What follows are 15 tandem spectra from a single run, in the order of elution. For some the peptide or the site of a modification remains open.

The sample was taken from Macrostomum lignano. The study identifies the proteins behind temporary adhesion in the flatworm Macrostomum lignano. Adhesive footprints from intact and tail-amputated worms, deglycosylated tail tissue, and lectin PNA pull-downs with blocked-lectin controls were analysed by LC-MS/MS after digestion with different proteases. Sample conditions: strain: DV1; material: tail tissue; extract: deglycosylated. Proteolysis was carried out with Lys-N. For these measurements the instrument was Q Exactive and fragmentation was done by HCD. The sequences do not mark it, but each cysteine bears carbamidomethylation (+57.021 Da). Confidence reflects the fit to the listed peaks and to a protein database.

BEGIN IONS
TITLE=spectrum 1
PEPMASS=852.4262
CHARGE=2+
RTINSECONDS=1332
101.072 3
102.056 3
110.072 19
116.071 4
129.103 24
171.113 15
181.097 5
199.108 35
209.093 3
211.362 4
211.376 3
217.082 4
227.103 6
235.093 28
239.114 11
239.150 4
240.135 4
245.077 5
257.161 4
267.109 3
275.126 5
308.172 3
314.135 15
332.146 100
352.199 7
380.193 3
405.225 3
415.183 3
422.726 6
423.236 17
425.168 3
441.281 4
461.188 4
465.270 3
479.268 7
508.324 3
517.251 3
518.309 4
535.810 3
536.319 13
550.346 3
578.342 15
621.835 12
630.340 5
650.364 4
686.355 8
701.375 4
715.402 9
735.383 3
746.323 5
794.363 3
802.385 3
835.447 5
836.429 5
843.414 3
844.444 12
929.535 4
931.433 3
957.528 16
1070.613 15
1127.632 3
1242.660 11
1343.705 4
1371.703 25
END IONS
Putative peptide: KQAIHHEIIGDEPTD isolated at M+1
Probability: 0.99
Modifications: none
Residues whose order the peaks leave open: K1-Q2, A3-I4, T14-D15
Fragment assignments:
235.093	y2
332.146	y3
461.188	y4
746.323	y7
257.161	b2
441.281	b4
578.342	b5
715.402	b6
844.444	b7
422.726	b7(2+)
957.528	b8
479.268	b8(2+)
1070.613	b9
535.810	b9(2+)
1127.632	b10
1242.660	b11
621.835	b11(2+)
1371.703	b12
686.355	b12(2+)
217.082	y2-H2O
314.135	y3-H2O
239.150	b2-H2O
240.135	b2-NH3
550.346	a5
929.535	a8
1343.705	a12
843.414	precursor-NH3(2+)
171.113	int(IG)
181.097	int(PT-H2O)
199.108	int(PT)
209.093	int(EP-H2O)
227.103	int(EP)
239.114	int(HE-CO)
245.077	int(DE)
267.109	int(HE)
275.126	int(HH)
380.193	int(HEI)
415.183	int(IGDE)
517.251	int(IHHE)
101.072	immonium Q
102.056	immonium E
110.072	immonium H

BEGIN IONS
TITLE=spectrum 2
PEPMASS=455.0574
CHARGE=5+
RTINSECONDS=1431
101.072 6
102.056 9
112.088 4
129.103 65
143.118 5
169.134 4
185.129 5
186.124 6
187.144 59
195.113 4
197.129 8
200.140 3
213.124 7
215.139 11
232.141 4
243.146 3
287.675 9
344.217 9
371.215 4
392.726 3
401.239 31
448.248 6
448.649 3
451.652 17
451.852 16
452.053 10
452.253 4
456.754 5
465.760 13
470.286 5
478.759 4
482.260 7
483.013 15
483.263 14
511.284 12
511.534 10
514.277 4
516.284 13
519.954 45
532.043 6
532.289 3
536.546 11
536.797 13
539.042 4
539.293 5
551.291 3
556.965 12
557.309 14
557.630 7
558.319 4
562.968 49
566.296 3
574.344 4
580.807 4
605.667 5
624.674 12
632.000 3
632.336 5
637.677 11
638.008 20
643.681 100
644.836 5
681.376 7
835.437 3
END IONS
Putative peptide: KTLGGKEIRQETENISVRGR
Probability: 0.99
Modifications: none
Residues whose order the peaks leave open: K1-T2, S16-R18, G19-R20
Fragment assignments:
232.141	y2
574.344	y5
287.675	y5(2+)
344.217	y6(2+)
401.239	y7(2+)
465.760	y8(2+)
516.284	y9(2+)
580.807	y10(2+)
644.836	y11(2+)
482.260	y12(3+)
519.954	y13(3+)
562.968	y14(3+)
605.667	y15(3+)
624.674	y16(3+)
643.681	y17(3+)
681.376	y18(3+)
371.215	y3-NH3
470.286	y4-NH3
392.726	y7-NH3(2+)
456.754	y8-H2O(2+)
835.437	y14-NH3(2+)
213.124	b2-NH3
451.652	precursor-NH3(5+)
186.124	int(GK)
187.144	int(TL-CO)
197.129	int(TL-H2O)
215.139	int(TL)
243.146	int(GGK)
101.072	immonium Q
102.056	immonium E
112.088	immonium R-NH3
451.852	precursor-NH3(5+) 13C
452.053	precursor-NH3(5+) 13C2
452.253	precursor-NH3(5+) 13C3

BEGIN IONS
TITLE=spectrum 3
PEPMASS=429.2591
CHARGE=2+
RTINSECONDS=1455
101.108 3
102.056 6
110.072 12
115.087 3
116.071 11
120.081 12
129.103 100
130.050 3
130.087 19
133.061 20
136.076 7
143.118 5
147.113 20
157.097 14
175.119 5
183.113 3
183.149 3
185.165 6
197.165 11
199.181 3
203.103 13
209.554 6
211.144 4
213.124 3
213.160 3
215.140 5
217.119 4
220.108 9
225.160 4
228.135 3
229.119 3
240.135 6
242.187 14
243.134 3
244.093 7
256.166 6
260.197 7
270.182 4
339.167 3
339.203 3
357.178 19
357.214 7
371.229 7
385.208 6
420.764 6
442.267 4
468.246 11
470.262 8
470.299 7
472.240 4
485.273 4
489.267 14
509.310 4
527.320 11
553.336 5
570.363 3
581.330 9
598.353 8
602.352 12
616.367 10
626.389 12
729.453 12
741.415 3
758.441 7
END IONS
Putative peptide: VGVIKEVN
Probability: 0.99
Modifications: none
Residues whose order the peaks leave open: K5-E6
Fragment assignments:
133.061	y1
489.267	y4
602.352	y5
758.441	y7
157.097	b2
256.166	b3
626.389	b6
472.240	y4-NH3
741.415	y7-NH3
129.103	a2
270.182	int(GVI)
339.203	int(KEV-H2O)
357.214	int(KEV)
371.229	int(IKE)
470.299	int(VIKE)
101.108	immonium K
102.056	immonium E

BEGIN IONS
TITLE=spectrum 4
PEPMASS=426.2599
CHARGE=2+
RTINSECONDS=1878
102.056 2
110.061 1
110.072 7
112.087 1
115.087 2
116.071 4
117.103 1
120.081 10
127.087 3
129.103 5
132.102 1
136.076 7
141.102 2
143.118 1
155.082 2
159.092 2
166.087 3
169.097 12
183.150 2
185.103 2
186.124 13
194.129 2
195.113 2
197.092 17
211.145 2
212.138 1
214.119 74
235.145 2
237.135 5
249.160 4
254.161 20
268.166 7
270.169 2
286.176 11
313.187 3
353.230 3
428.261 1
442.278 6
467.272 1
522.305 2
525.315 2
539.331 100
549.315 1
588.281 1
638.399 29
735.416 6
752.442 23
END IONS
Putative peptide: VNLLKHQ
Probability: 0.90
Modifications: none
Residues whose order the peaks leave open: L4-Q7
Fragment assignments:
525.315	y4
638.399	y5
752.442	y6
214.119	b2
735.416	y6-NH3
197.092	b2-NH3
186.124	a2
110.072	immonium H

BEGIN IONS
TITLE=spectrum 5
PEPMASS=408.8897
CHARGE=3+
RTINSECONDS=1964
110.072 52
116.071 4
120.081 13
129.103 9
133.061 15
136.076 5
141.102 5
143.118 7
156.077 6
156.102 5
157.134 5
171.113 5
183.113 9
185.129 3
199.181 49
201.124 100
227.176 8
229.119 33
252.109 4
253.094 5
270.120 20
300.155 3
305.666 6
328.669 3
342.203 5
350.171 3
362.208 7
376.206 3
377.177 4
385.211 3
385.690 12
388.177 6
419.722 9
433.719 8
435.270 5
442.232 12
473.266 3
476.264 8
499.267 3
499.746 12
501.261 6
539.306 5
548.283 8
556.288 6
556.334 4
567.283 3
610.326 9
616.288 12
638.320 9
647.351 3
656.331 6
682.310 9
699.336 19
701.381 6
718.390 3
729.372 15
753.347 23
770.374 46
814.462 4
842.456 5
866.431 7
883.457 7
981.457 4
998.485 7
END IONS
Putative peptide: ILDIACRIHN
Probability: 0.99
Modifications: only the fixed ones
Residues whose order the peaks leave open: none
Fragment assignments:
133.061	y1
270.120	y2
539.306	y4
699.336	y5
350.171	y5(2+)
770.374	y6
385.690	y6(2+)
883.457	y7
442.232	y7(2+)
998.485	y8
499.746	y8(2+)
556.288	y9(2+)
227.176	b2
342.203	b3
842.456	b7
252.109	y2-H2O
253.094	y2-NH3
682.310	y5-NH3
753.347	y6-NH3
377.177	y6-NH3(2+)
866.431	y7-NH3
433.719	y7-NH3(2+)
981.457	y8-NH3
199.181	a2
814.462	a7
157.134	int(IA-CO)
185.129	int(IA)
201.124	int(LD-CO)
229.119	int(LD)
300.155	int(DIA)
388.177	int(ACR)
501.261	int(IACR)
567.283	int(CRIH)
110.072	immonium H

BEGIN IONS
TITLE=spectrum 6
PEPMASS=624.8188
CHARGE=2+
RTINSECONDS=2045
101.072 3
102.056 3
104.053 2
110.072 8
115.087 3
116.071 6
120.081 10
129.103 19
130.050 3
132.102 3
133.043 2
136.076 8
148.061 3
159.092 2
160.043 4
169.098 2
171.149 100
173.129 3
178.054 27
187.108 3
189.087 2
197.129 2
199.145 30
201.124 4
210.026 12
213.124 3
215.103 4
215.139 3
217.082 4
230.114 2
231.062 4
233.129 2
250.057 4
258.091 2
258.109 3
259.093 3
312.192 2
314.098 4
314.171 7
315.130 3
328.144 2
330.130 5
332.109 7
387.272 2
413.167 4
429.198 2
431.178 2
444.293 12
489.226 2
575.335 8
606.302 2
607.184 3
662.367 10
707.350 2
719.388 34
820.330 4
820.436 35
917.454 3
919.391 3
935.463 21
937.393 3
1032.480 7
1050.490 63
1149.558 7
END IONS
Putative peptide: VVDDTGSMGRVI
Probability: 0.99
Modifications: none
Residues whose order the peaks leave open: R10-V11
Fragment assignments:
132.102	y1
387.272	y3
444.293	y4
575.335	y5
662.367	y6
719.388	y7
820.436	y8
935.463	y9
1050.490	y10
1149.558	y11
199.145	b2
314.171	b3
429.198	b4
917.454	y9-H2O
1032.480	y10-H2O
171.149	a2
187.108	int(VD-CO)
189.087	int(DT-CO)
215.103	int(VD)
217.082	int(DT)
231.062	int(DD)
314.098	int(DDT-H2O)
330.130	int(VDD)
332.109	int(DDT)
431.178	int(VDDT)
104.053	immonium M

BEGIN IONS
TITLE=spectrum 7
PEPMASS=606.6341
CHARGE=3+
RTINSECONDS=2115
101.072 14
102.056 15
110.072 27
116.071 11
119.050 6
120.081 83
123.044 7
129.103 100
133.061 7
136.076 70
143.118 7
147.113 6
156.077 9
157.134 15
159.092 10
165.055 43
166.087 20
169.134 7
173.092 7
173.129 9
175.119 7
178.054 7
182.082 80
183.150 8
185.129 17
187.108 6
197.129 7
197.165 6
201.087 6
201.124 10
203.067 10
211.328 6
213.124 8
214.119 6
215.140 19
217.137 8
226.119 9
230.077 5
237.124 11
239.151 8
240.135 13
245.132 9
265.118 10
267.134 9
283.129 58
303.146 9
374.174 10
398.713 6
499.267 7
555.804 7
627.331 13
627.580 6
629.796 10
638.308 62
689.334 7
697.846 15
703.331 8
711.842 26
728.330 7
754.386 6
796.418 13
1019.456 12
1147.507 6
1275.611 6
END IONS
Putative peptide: KQYQGGREVNDFITY
Probability: 0.90
Modifications: none
Residues whose order the peaks leave open: K1-D11
Fragment assignments:
182.082	y1
283.129	y2
1275.611	b11
638.308	b11(2+)
711.842	b12(2+)
265.118	y2-H2O
239.151	b2-H2O
240.135	b2-NH3
629.796	b11-NH3(2+)
703.331	b12-NH3(2+)
197.129	int(IT-H2O)
214.119	int(VN)
215.140	int(IT)
230.077	int(ND)
499.267	int(REVN)
101.072	immonium Q
102.056	immonium E
120.081	immonium F
136.076	immonium Y

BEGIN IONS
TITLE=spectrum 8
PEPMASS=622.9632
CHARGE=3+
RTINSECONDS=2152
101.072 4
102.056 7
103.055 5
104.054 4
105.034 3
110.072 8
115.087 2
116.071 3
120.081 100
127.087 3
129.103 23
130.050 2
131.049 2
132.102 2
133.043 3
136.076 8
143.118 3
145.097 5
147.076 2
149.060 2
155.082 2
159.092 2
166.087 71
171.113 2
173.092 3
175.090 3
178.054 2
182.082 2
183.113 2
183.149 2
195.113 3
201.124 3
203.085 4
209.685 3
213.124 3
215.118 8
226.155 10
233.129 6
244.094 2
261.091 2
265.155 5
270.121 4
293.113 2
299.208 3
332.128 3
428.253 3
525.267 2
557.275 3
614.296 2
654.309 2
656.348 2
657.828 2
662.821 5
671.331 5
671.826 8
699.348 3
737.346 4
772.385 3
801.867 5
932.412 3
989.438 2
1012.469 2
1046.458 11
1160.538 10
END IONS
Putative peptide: KGIENETCGGPKAMEVF
Probability: 0.99
Modifications: only the fixed ones
Residues whose order the peaks leave open: K1-I3, N5-E6, P11-A13
Fragment assignments:
166.087	y1
265.155	y2
299.208	b3
428.253	b4
671.331	b6
772.385	b7
932.412	b8
989.438	b9
1046.458	b10
671.826	b13(2+)
737.346	b14(2+)
801.867	b15(2+)
525.267	b5-NH3
654.309	b6-NH3
662.821	b13-H2O(2+)
127.087	int(GP-CO)
143.118	int(GI-CO)
155.082	int(GP)
171.113	int(GI)
175.090	int(AM-CO)
203.085	int(AM)
226.155	int(PK)
244.094	int(EN)
261.091	int(ME)
332.128	int(AME)
557.275	int(PKAME)
656.348	int(PKAMEV)
102.056	immonium E
104.054	immonium M
120.081	immonium F
133.043	immonium C(cam)

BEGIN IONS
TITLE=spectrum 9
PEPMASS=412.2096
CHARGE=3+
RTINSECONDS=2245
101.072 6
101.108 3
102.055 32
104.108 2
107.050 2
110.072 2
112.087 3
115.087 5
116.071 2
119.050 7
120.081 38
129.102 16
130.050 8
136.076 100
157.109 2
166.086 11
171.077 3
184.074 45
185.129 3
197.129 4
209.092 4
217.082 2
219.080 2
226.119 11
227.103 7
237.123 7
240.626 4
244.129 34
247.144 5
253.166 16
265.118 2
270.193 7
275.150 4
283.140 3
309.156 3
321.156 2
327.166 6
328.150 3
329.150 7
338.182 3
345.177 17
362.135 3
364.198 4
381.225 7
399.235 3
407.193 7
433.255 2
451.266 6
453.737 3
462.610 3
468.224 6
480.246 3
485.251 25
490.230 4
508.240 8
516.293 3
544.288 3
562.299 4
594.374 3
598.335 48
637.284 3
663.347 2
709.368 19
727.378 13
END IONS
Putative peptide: KDTYELRYF
Probability: 0.99
Modifications: none
Residues whose order the peaks leave open: K1-D2
Fragment assignments:
166.086	y1
329.150	y2
485.251	y3
598.335	y4
727.378	y5
244.129	b2
345.177	b3
508.240	b4
637.284	b5
453.737	b7(2+)
468.224	y3-NH3
709.368	y5-H2O
226.119	b2-H2O
227.103	b2-NH3
327.166	b3-H2O
328.150	b3-NH3
490.230	b4-H2O
101.108	a1
480.246	a4
217.082	int(DT)
237.123	int(TY-CO)
265.118	int(TY)
270.193	int(LR)
381.225	int(ELR-H2O)
399.235	int(ELR)
433.255	int(LRY)
562.299	int(YELR)
102.055	immonium E
112.087	immonium R-NH3
120.081	immonium F
136.076	immonium Y

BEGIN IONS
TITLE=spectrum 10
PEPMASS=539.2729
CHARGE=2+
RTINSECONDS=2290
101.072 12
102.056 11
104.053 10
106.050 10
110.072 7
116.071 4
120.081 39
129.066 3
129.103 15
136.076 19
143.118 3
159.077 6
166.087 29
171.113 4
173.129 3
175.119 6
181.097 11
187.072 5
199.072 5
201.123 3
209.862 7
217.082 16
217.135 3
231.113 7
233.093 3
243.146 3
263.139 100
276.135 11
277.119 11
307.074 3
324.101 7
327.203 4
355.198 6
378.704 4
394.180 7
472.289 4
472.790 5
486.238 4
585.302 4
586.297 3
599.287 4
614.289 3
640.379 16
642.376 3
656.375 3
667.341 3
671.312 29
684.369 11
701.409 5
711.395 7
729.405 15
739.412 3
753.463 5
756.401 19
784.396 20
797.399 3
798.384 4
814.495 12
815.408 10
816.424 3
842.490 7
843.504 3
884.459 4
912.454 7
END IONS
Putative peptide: KNSPTGVMPF
Probability: 0.99
Modifications: none
Residues whose order the peaks leave open: K1-N2, S3-G6
Fragment assignments:
166.087	y1
263.139	y2
394.180	y3
243.146	b2
585.302	b6
684.369	b7
815.408	b8
912.454	b9
667.341	b7-NH3
797.399	b8-H2O
798.384	b8-NH3
656.375	a7
355.198	int(PTGV)
486.238	int(PTGVM)
104.053	immonium M
120.081	immonium F

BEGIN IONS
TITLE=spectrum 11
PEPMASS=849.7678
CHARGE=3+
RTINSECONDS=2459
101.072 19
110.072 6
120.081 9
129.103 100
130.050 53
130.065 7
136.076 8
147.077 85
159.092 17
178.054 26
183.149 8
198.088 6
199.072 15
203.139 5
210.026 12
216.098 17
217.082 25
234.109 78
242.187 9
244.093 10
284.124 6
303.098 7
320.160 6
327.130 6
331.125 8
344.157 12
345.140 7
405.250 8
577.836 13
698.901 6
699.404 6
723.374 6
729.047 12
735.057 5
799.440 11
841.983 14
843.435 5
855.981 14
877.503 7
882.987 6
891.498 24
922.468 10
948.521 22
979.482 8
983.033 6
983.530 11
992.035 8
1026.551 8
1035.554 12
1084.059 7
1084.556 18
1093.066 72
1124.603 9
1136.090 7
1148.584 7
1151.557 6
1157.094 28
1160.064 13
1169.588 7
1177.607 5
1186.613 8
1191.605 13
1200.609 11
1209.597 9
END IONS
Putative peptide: KVGLESRLRDLESNLANSSDQSQ isolated at M+1
Probability: 0.99
Modifications: none
Residues whose order the peaks leave open: G3-D10, L11-E12, S13-N14
Fragment assignments:
147.077	y1
234.109	y2
1160.064	y21(2+)
1209.597	y22(2+)
577.836	b10(2+)
698.901	b12(2+)
799.440	b14(2+)
855.981	b15(2+)
891.498	b16(2+)
948.521	b17(2+)
992.035	b18(2+)
1035.554	b19(2+)
1093.066	b20(2+)
1157.094	b21(2+)
1200.609	b22(2+)
130.050	y1-NH3
216.098	y2-H2O
217.082	y2-NH3
344.157	y3-H2O
345.140	y3-NH3
1151.557	y21-NH3(2+)
882.987	b16-NH3(2+)
983.033	b18-H2O(2+)
983.530	b18-NH3(2+)
1026.551	b19-H2O(2+)
1084.059	b20-H2O(2+)
1084.556	b20-NH3(2+)
1148.584	b21-NH3(2+)
1191.605	b22-H2O(2+)
843.435	precursor-H2O(3+)
244.093	int(DQ)
331.125	int(ESN)
101.072	immonium Q
699.404	b12(2+) 13C

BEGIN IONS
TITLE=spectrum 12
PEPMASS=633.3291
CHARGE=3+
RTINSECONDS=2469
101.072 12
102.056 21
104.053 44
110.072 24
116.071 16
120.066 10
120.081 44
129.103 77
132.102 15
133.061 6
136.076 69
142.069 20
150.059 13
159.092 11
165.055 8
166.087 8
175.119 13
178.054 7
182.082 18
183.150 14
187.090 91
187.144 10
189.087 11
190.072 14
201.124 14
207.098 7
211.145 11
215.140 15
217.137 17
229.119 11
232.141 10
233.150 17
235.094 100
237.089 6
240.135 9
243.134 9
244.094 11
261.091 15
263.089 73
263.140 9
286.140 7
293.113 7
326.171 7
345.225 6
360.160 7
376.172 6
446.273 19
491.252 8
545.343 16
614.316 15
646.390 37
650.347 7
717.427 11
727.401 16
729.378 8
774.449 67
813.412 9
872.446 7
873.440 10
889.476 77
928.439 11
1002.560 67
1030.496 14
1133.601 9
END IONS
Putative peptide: KQEDILLQDYSRSLST isolated at M+2
Probability: 0.80
Alternatives: KQEDILLQ[+0.9840]DYSRSLST isolated at M+1 [0.10]
Fragment assignments for the leading candidate:
120.066	y1
207.098	y2
650.347	y6
813.412	y7
928.439	y8
614.316	b5
727.401	b6
102.056	y1-H2O
189.087	y2-H2O
240.135	b2-NH3
101.072	immonium Q
136.076	immonium Y

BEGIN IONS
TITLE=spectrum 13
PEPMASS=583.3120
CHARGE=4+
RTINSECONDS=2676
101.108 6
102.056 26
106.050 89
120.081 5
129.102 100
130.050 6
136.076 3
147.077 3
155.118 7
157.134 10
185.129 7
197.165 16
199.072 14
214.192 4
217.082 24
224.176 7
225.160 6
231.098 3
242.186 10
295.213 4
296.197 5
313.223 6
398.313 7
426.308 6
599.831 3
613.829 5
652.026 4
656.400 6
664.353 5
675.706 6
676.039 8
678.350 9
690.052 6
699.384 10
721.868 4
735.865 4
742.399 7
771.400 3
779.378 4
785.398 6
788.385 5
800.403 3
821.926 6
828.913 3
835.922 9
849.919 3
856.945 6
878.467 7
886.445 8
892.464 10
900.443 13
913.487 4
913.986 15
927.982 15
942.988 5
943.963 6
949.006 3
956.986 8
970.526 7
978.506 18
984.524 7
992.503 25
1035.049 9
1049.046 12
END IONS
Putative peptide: KLAITEVDLERAESRLEAAES
Probability: 0.90
Modifications: none
Residues whose order the peaks leave open: K1-L2, T5-E6, D8-E17
Fragment assignments:
106.050	y1
788.385	y14(2+)
242.186	b2
313.223	b3
426.308	b4
656.400	b6
652.026	b17(3+)
675.706	b18(3+)
699.384	b19(3+)
742.399	b20(3+)
217.082	y2-H2O
721.868	y13-H2O(2+)
779.378	y14-H2O(2+)
828.913	y15-H2O(2+)
943.963	y17-H2O(2+)
224.176	b2-H2O
225.160	b2-NH3
295.213	b3-H2O
296.197	b3-NH3
101.108	a1
214.192	a2
398.313	a4
102.056	immonium E
676.039	b18(3+) 13C

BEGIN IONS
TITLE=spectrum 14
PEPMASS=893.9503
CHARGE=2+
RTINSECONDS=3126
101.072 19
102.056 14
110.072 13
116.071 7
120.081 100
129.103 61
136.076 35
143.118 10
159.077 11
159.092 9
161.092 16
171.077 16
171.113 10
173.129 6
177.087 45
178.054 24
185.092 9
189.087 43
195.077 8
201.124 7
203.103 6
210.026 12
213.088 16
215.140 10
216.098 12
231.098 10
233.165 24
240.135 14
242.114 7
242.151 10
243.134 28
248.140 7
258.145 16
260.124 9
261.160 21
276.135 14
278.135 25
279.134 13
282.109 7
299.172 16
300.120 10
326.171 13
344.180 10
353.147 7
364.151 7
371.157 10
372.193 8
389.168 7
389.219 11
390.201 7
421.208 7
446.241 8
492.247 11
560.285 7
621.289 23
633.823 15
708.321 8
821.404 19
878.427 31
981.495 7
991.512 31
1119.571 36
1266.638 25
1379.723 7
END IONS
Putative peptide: KEYAESLGIQFLETSA isolated at M+1
Probability: 0.99
Modifications: none
Residues whose order the peaks leave open: K1-E2, S15-A16
Fragment assignments:
177.087	y2
278.135	y3
258.145	b2
421.208	b3
492.247	b4
621.289	b5
708.321	b6
821.404	b7
878.427	b8
991.512	b9
1119.571	b10
560.285	b10(2+)
1266.638	b11
633.823	b11(2+)
1379.723	b12
159.077	y2-H2O
260.124	y3-H2O
389.168	y4-H2O
240.135	b2-H2O
143.118	int(LG-CO)
161.092	int(TS-CO)
171.077	int(TS-H2O)
171.113	int(LG)
173.129	int(SL-CO)
189.087	int(TS)
201.124	int(SL)
203.103	int(ET-CO)
213.088	int(ET-H2O)
215.140	int(LE-CO)
231.098	int(ET)
233.165	int(FL-CO)
242.151	int(IQ)
243.134	int(LE)
248.140	int(QF-CO)
261.160	int(FL)
276.135	int(QF)
299.172	int(GIQ)
326.171	int(LET-H2O)
344.180	int(LET)
364.151	int(EYA)
372.193	int(FLE-H2O)
389.219	int(IQF)
390.201	int(FLE)
446.241	int(GIQF)
101.072	immonium Q
102.056	immonium E
120.081	immonium F
136.076	immonium Y

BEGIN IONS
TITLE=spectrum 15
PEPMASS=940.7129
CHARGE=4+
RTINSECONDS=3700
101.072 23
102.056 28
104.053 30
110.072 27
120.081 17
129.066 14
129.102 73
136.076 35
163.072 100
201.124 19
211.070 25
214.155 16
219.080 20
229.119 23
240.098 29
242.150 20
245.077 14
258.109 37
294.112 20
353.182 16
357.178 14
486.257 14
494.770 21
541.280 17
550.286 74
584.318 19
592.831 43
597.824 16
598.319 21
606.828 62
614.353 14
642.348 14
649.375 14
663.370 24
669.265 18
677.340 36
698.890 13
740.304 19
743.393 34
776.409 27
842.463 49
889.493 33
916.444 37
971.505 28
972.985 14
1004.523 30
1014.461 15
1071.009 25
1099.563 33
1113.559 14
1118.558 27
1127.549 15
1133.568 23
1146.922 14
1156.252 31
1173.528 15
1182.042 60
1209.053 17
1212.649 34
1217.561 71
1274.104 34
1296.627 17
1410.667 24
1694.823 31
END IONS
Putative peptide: KLKDEEVEQLLAGMDDIHGNINYEDLVRNIMSG isolated at M+1
Probability: 0.90
Modifications: none
Residues whose order the peaks leave open: K1-E5, G13-D16, G19-N20, R28-I30, S32-G33
Fragment assignments:
163.072	y2
294.112	y3
677.340	y6
776.409	y7
889.493	y8
1004.523	y9
1133.568	y10
1296.627	y11
1410.667	y12
1694.823	y15
916.444	y16(2+)
972.985	y17(2+)
1182.042	y21(2+)
1217.561	y22(2+)
1274.104	y23(2+)
614.353	b5
743.393	b6
842.463	b7
971.505	b8
486.257	b8(2+)
1099.563	b9
550.286	b9(2+)
1212.649	b10
606.828	b10(2+)
663.370	b11(2+)
698.890	b12(2+)
1118.558	b20(2+)
1173.528	y21-NH3(2+)
1209.053	y22-NH3(2+)
541.280	b9-H2O(2+)
597.824	b10-H2O(2+)
598.319	b10-NH3(2+)
129.066	int(AG)
201.124	int(EV-CO)
214.155	int(QL-CO)
219.080	int(MS)
229.119	int(EV)
240.098	int(EQ-H2O)
242.150	int(QL)
245.077	int(DE)
258.109	int(EQ)
357.178	int(VEQ)
101.072	immonium Q
102.056	immonium E
104.053	immonium M
110.072	immonium H
136.076	immonium Y